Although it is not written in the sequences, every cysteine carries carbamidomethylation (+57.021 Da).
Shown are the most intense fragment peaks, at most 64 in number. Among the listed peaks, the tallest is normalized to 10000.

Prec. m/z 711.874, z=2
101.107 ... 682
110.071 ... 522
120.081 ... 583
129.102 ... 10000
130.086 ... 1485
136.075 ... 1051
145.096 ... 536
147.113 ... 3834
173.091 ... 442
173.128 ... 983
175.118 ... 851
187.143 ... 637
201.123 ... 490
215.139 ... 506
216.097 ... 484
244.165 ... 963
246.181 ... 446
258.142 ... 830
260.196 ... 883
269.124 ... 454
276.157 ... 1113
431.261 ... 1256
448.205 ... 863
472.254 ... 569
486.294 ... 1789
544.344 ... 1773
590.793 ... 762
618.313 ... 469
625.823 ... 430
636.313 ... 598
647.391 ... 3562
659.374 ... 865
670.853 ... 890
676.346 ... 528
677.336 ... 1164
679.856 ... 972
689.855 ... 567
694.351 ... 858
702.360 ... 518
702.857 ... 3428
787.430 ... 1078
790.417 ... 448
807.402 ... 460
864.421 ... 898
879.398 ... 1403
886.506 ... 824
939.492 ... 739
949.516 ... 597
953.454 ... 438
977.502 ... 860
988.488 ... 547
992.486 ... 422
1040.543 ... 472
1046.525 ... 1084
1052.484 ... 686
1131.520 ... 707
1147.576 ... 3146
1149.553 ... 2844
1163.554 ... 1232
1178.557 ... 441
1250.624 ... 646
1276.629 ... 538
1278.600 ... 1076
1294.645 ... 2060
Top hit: KFTCVQDIGNLK [99%]
Intensity explained: 51% | Organism: Bacteroides intestinalis | Measured neutral mass: 1421.733 Da
What each peak is:
101.107 ... 682 (a1)
110.071 ... 522 (?)
120.081 ... 583 (immonium F)
129.102 ... 10000 (y1-H2O)
130.086 ... 1485 (y1-NH3)
136.075 ... 1051 (?)
145.096 ... 536 (?)
147.113 ... 3834 (y1)
173.091 ... 442 (?)
173.128 ... 983 (?)
175.118 ... 851 (?)
187.143 ... 637 (?)
201.123 ... 490 (?)
215.139 ... 506 (?)
216.097 ... 484 (?)
244.165 ... 963 (?)
246.181 ... 446 (?)
258.142 ... 830 (?)
260.196 ... 883 (y2)
269.124 ... 454 (?)
276.157 ... 1113 (?)
431.261 ... 1256 (y4)
448.205 ... 863 (?)
472.254 ... 569 (?)
486.294 ... 1789 (?)
544.344 ... 1773 (y5)
590.793 ... 762 (?)
618.313 ... 469 (b5-H2O)
625.823 ... 430 (?)
636.313 ... 598 (b5)
647.391 ... 3562 (?)
659.374 ... 865 (y6)
670.853 ... 890 (?)
676.346 ... 528 (?)
677.336 ... 1164 (?)
679.856 ... 972 (?)
689.855 ... 567 (?)
694.351 ... 858 (?)
702.360 ... 518 (?)
702.857 ... 3428 (prec-H2O 2+)
787.430 ... 1078 (y7)
790.417 ... 448 (?)
807.402 ... 460 (?)
864.421 ... 898 (?)
879.398 ... 1403 (b7)
886.506 ... 824 (y8)
939.492 ... 739 (?)
949.516 ... 597 (?)
953.454 ... 438 (?)
977.502 ... 860 (?)
988.488 ... 547 (?)
992.486 ... 422 (b8)
1040.543 ... 472 (?)
1046.525 ... 1084 (y9)
1052.484 ... 686 (?)
1131.520 ... 707 (?)
1147.576 ... 3146 (y10)
1149.553 ... 2844 (?)
1163.554 ... 1232 (b10)
1178.557 ... 441 (?)
1250.624 ... 646 (?)
1276.629 ... 538 (b11)
1278.600 ... 1076 (?)
1294.645 ... 2060 (y11)
Looks chimeric with: SRLDSFTGIGDEK/2 at m/z 712.85, with 276.157 -> y2, 448.205 -> y4, 472.254 -> b4, 807.402 -> b7, 864.421 -> b8, 953.454 -> y9, 977.502 -> b9, 1149.553 -> b11, 1278.600 -> b12

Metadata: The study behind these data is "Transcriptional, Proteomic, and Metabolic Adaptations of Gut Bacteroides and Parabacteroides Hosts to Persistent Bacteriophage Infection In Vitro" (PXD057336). Digested with trypsin. Data were collected with HCD fragmentation on Orbitrap Exploris 480.